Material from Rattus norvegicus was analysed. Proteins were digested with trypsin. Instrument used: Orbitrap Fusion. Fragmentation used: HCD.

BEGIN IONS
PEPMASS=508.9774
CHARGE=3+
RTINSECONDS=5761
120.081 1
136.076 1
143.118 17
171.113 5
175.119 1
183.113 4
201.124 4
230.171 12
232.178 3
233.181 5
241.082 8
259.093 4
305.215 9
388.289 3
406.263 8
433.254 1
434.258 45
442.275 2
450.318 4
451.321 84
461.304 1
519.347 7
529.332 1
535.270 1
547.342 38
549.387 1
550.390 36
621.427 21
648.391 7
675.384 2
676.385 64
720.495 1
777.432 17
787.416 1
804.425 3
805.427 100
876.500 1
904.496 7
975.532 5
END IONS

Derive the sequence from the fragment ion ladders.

The precursor appears at m/z 508.9774 with charge 3+; its neutral mass is 1523.910 Da.

y series (read from the C-terminus; start 19.018, water plus a proton):
y1 451.321: +432.303 = K(+304.21)
y2 550.390: +99.069 = V
y3 621.427: +71.037 = A
y4 720.495: +99.068 = V
Spacing between the final y ion and MH+: 804.42 = a stretch that the mass alone does not identify

b ions, from the N-terminus, starting at a proton (1.007):
b1 434.258: +433.251 = E with the terminal +304.21
b2 547.342: +113.084 = L/I
b3 676.385: +129.043 = E
b4 805.427: +129.042 = E
b5 904.496: +99.069 = V
b6 975.532: +71.036 = A
MH+ less water exceeds the last b ion by 531.38, corresponding to a gap that may be K(+304.21) + V (this step gives no order)

We match the spectrum to [+304.2071]-ELEEVAVK[+304.2071], calculated mass 1523.906 Da. The mass differences alone cannot distinguish L from I.

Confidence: 99%
What each peak is: int. VA-CO (143.118), int. VA (171.113), int. EE-H2O (241.082), int. EE (259.093), intact tag (305.215), a1+ (406.263), b1+ (434.258), y1+ (451.321), a2+ (519.347), b2-H2O+ (529.332), b2+ (547.342), y2+ (550.390), y3+ (621.427), a3+ (648.391), b3+ (676.385), y4+ (720.495), a4+ (777.432), b4-H2O+ (787.416), b4+ (805.427), a5+ (876.500), b5+ (904.496), b6+ (975.532)